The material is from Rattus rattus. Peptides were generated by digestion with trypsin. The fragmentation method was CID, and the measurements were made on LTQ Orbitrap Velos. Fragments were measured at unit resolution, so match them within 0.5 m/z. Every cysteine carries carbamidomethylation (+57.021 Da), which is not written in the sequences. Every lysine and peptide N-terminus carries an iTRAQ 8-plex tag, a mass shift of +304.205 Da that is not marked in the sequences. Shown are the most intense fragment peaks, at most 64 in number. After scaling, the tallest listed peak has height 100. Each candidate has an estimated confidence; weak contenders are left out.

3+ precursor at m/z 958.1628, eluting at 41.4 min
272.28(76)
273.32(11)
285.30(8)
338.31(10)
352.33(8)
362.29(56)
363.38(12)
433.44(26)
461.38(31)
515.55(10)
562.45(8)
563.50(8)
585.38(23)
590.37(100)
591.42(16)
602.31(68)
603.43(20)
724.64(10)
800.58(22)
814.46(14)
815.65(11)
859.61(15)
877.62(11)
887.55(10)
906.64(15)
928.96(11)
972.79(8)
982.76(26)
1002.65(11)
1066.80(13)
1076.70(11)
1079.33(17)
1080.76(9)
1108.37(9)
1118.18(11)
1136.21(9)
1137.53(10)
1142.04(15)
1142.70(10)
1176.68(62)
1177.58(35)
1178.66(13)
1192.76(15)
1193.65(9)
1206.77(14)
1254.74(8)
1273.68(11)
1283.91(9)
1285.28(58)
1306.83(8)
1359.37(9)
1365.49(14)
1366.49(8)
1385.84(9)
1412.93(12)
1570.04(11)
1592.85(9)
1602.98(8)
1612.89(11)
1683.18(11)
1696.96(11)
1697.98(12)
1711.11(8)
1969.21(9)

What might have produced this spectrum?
{"GVEPISLGPEEQRPPPAPDNSEPR": 0.99}

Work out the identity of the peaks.
- y2, 272.28
- b1, 362.29
- b1 isotope, 363.38
- a2, 433.44
- b2, 461.38
- a3, 562.45
- y5-NH3, 585.38
- b3, 590.37
- b3 isotope, 591.42
- y5, 602.31
- y5 isotope, 603.43
- b5, 800.58
- y7, 814.46
- a6, 859.61
- b6, 887.55
- b19^2+, 1136.21
- y21^2+, 1142.04
- y11, 1176.68
- y11 isotope, 1177.58
- y22^2+, 1206.77
- b10, 1283.91
- b11, 1412.93
- b13, 1696.96
- b13 isotope, 1697.98

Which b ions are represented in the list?
b1, b2, b3, b5, b6, b10, b11, b13 and b19.

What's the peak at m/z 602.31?
You are looking at y5 at m/z 602.31, which corresponds to the last 5 residues (NSEPR), charge 1+.